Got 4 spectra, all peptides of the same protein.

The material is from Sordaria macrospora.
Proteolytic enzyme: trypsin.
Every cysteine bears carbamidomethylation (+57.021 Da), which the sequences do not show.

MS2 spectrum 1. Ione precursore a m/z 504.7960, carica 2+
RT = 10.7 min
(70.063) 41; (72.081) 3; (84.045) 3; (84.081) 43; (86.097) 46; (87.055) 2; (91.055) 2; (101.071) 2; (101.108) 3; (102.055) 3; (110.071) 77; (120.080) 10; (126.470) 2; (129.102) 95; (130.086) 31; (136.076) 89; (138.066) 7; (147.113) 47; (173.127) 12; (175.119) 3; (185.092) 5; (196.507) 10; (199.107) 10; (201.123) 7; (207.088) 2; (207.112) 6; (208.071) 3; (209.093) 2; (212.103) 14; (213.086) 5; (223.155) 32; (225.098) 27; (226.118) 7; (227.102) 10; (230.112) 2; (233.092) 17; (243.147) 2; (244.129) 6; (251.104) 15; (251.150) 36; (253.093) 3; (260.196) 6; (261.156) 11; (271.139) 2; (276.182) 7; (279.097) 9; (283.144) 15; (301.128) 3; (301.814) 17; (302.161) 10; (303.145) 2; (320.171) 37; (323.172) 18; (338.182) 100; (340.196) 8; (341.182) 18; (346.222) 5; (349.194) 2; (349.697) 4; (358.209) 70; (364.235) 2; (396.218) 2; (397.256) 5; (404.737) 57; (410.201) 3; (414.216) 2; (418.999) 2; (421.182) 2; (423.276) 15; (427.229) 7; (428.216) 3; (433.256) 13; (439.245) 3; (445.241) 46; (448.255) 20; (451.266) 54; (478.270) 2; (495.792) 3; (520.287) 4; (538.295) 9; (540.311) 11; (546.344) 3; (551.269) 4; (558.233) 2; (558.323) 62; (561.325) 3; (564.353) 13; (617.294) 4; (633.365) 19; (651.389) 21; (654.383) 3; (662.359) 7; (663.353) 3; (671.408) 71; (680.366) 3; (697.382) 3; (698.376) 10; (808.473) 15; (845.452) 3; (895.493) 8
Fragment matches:
- y1 +K, 147.113
- y2 +N, 261.156
- y3 +P, 358.209
- y4 +S, 445.241
- y5 +L, 558.323
- y6 +I, 671.408
- y7 +H, 808.473
- y7²⁺, 404.737
- y8 +S, 895.493
- y8²⁺, 448.255
- b2 +LS, 201.123
- b3 +H, 338.182
- b4 +I, 451.266
- b5 +L, 564.353
- b6 +S, 651.389
- y1-H2O, 129.102
- y1-NH3, 130.086
- y2-H2O, 243.147
- y2-NH3, 244.129
- y3-H2O, 340.196
- y3-NH3, 341.182
- y4-H2O, 427.229
- y4-NH3, 428.216
- y5-H2O, 540.311
- y6-NH3, 654.383
- y7-NH3²⁺, 396.218
- y8-H2O²⁺, 439.245
- b3-H2O, 320.171
- b4-H2O, 433.256
- b5-H2O, 546.344
- b6-H2O, 633.365
- b8-NH3, 845.452
- a2, 173.127
- precursor-H2O²⁺, 495.792
- int. SP, 185.092
- int. SH-H2O, 207.088
- int. PN, 212.103
- int. HI-CO, 223.155
- int. SH, 225.098
- int. HI, 251.150
- int. HIL, 364.235
- immonium K-NH3, 84.081
- immonium L/I, 86.097
- immonium N, 87.055
- immonium K, 101.108
- immonium H, 110.071
Top hit: LSHILSPNK (confidence 0.99)

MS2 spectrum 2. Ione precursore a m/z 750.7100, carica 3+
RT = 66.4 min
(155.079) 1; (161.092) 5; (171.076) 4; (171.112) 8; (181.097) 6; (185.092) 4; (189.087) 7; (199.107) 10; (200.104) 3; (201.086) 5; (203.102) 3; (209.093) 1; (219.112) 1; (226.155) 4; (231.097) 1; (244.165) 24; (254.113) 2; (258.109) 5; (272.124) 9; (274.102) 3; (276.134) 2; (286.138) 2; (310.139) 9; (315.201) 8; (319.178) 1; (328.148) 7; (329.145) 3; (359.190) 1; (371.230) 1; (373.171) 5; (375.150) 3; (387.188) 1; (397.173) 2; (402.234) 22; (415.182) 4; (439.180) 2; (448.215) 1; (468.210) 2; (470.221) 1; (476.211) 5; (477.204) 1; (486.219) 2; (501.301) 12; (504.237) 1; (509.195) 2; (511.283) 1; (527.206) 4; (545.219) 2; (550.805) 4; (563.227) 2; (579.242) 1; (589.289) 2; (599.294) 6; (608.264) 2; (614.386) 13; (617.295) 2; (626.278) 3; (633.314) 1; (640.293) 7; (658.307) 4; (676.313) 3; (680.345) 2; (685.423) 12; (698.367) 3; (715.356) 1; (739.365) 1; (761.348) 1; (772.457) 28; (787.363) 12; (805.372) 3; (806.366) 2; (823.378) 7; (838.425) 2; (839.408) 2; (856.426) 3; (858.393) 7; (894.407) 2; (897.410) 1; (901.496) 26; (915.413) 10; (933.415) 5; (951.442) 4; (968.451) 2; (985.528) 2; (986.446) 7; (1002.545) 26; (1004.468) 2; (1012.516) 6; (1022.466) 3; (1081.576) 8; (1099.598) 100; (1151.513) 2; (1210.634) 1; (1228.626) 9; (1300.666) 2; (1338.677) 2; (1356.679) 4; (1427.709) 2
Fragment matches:
- y2 +PK, 244.165
- y3 +A, 315.201
- y4 +S, 402.234
- y5 +V, 501.301
- y6 +L, 614.386
- y7 +A, 685.423
- y8 +S, 772.457
- y9 +E, 901.496
- y10 +T, 1002.545
- y11 +P, 1099.598
- y12 +E, 1228.626
- y14 +GA, 1356.679
- y15 +A, 1427.709
- b2 +ST, 189.087
- b6, 563.227
- b7 +L, 676.313
- b8 +F, 823.378
- b9 +A, 894.407
- b10 +G, 951.442
- b11 +A, 1022.466
- b12 +E, 1151.513
- y2-H2O, 226.155
- y10-NH3, 985.528
- y11-H2O, 1081.576
- y12-H2O, 1210.634
- y14-H2O, 1338.677
- b2-H2O, 171.076
- b3-H2O, 272.124
- b4-H2O, 373.171
- b6-H2O, 545.219
- b7-H2O, 658.307
- b8-H2O, 805.372
- b10-H2O, 933.415
- b11-H2O, 1004.468
- a2, 161.092
- int. PT-CO, 171.112
- int. PT-H2O, 181.097
- int. TT-H2O, 185.092
- int. PT, 199.107
- int. AGA, 200.104
- int. AE, 201.086
- int. TT, 203.102
- int. FA, 219.112
- int. TE, 231.097
- int. GAE, 258.109
- int. TGD, 274.102
- int. FAG, 276.134
- int. GDL, 286.138
- int. EPT-H2O, 310.139
- int. EPT, 328.148
- int. AGAE, 329.145
- int. SALV, 371.230
- int. TTGD, 375.150
- int. TGDL, 387.188
- int. PTES, 415.182
- int. PTESA, 486.219
Top hit: STTTGDLFAGAEPTESALVSAPK (confidence 0.99)

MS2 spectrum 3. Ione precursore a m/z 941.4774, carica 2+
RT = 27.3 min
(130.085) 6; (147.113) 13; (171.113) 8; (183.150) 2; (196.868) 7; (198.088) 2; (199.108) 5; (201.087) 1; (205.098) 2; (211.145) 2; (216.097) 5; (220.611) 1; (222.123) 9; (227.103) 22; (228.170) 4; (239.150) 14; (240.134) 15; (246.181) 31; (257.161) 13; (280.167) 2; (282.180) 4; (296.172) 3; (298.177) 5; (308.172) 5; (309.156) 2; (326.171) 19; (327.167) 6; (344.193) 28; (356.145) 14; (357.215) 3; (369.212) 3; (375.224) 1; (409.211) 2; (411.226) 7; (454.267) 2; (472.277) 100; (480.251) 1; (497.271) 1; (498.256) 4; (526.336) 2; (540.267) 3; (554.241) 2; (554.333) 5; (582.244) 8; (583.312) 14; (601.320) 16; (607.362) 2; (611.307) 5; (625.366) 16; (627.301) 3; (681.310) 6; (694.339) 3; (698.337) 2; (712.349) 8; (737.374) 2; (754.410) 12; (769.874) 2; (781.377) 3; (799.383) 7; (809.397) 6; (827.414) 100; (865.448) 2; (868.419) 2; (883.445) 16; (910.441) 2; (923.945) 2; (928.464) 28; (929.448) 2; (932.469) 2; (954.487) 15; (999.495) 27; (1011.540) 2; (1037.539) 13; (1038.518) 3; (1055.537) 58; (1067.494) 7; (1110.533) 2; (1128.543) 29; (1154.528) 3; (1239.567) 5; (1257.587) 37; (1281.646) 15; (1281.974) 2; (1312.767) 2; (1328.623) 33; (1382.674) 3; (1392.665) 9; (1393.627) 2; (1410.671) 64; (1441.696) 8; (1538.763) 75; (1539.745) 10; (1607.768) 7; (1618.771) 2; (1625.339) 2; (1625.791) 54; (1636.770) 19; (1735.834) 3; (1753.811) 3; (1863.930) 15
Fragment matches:
- y1 +K, 147.113
- y2 +V, 246.181
- y3 +E, 375.224
- y4 +P, 472.277
- y5 +E, 601.320
- y7 +PE, 827.414
- y8 +T, 928.464
- y9 +A, 999.495
- y10 +E, 1128.543
- y11 +E, 1257.587
- y12 +A, 1328.623
- y13 +L, 1441.696
- y14 +P, 1538.763
- y14²⁺, 769.874
- y15 +S, 1625.791
- b2 +KQ, 257.161
- b3 +S, 344.193
- b5 +PL, 554.333
- b6 +A, 625.366
- b7 +E, 754.410
- b8 +E, 883.445
- b9 +A, 954.487
- b10 +T, 1055.537
- b12 +PE, 1281.646
- b13 +E, 1410.671
- b15 +PE, 1636.770
- b16 +V, 1735.834
- b16²⁺, 868.419
- y1-NH3, 130.085
- y2-H2O, 228.170
- y3-H2O, 357.215
- y4-H2O, 454.267
- y5-H2O, 583.312
- y6-H2O, 712.349
- y7-H2O, 809.397
- y10-H2O, 1110.533
- y11-H2O, 1239.567
- y15-H2O, 1607.768
- b2-H2O, 239.150
- b2-NH3, 240.134
- b3-NH3, 327.167
- b6-H2O, 607.362
- b8-H2O, 865.448
- b10-NH3, 1038.518
- b13-H2O, 1392.665
- b15-H2O, 1618.771
- a5, 526.336
- a13, 1382.674
- precursor-H2O²⁺, 932.469
- int. TP-CO, 171.113
- int. PL-CO, 183.150
- int. QS-H2O, 198.088
- int. TP, 199.108
- int. AE, 201.087
- int. PL, 211.145
- int. QS, 216.097
- int. PE, 227.103
- int. SPL-H2O, 280.167
- int. PLA, 282.180
- int. SPL, 298.177
- int. PEV, 326.171
- int. PEE, 356.145
- int. SPLA, 369.212
- int. PLAE, 411.226
- int. PLAEE, 540.267
- int. PEEPE, 582.244
- int. PLAEEA, 611.307
- int. PEEPEV, 681.310
Top hit: KQSPLAEEATPEEPEVK (confidence 0.99)

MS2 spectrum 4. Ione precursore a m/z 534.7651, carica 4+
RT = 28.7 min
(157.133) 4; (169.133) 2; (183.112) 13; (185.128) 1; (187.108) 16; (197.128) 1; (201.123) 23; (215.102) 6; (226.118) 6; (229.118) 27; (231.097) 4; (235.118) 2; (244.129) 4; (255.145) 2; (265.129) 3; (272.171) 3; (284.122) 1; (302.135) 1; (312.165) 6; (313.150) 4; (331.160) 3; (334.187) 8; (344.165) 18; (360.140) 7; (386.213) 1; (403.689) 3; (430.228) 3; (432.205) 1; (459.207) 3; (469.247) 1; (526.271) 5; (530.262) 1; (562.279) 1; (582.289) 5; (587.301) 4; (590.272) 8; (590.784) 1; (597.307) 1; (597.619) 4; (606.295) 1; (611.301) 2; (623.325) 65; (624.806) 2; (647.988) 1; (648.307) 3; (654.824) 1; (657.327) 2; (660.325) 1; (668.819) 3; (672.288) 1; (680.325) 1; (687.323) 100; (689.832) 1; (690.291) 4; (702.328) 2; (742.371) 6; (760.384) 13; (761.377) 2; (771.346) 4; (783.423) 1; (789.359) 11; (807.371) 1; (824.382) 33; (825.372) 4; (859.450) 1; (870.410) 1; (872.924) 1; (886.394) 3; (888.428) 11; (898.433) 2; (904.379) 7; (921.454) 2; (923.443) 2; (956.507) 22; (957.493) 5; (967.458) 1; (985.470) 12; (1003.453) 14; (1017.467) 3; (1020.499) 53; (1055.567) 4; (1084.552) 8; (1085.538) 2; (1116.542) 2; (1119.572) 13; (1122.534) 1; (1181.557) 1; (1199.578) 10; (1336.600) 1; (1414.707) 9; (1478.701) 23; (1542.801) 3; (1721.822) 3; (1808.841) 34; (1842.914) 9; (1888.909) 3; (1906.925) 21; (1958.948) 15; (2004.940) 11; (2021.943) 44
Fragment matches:
- y2 +PR, 272.171
- y3 +N, 386.213
- y5 +GM(+15.99), 590.272
- y6 +P, 687.323
- y6²⁺, 344.165
- y7 +H, 824.382
- y8 +V, 923.443
- y9 +P, 1020.499
- y10 +V, 1119.572
- y11²⁺ +E, 624.806
- y13 +TE, 1478.701
- y15 +DK, 1721.822
- y16 +S, 1808.841
- b2 +ID, 229.118
- b8, 888.428
- b9 +E, 1017.467
- b10 +V, 1116.542
- y2-NH3, 255.145
- y4-CH4SO, 469.247
- y5-CH4SO, 526.271
- y6-CH4SO, 623.325
- y6-CH4SO²⁺, 312.165
- y7-CH4SO, 760.384
- y8-CH4SO, 859.450
- y9-CH4SO, 956.507
- y10-CH4SO, 1055.567
- y12-H2O²⁺, 680.325
- y13-CH4SO, 1414.707
- y14-CH4SO, 1542.801
- y18-CH4SO, 1958.948
- y18-H2O, 2004.940
- y18-NH3²⁺, 1003.453
- b8-H2O, 870.410
- a2, 201.123
- precursor-H2O⁴⁺, 530.262
- int. VP-CO, 169.133
- int. VS, 187.108
- int. VP, 197.128
- int. DV, 215.102
- int. TE, 231.097
- int. HP, 235.118
- int. DK, 244.129
- int. DVS-H2O, 284.122
- int. DVS, 302.135
- int. SDK-H2O, 313.150
- int. SDK, 331.160
- int. PVH, 334.187
- int. TEE, 360.140
- int. VSDK, 430.228
- int. SDKT, 432.205
- int. TEEV, 459.207
Top hit: IDVSDKTEEVPVHPGM(+15.99)NPR (confidence 0.99)

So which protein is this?
Uncharacterized protein (SMACR_08204, A0A8S8ZES2).

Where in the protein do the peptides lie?
LSHILSPNK (202-210), KQSPLAEEATPEEPEVK (256-272), STTTGDLFAGAEPTESALVSAPK (574-596), IDVSDKTEEVPVHPGMNPR (601-619).

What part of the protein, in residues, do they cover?
68/639 residues (11%).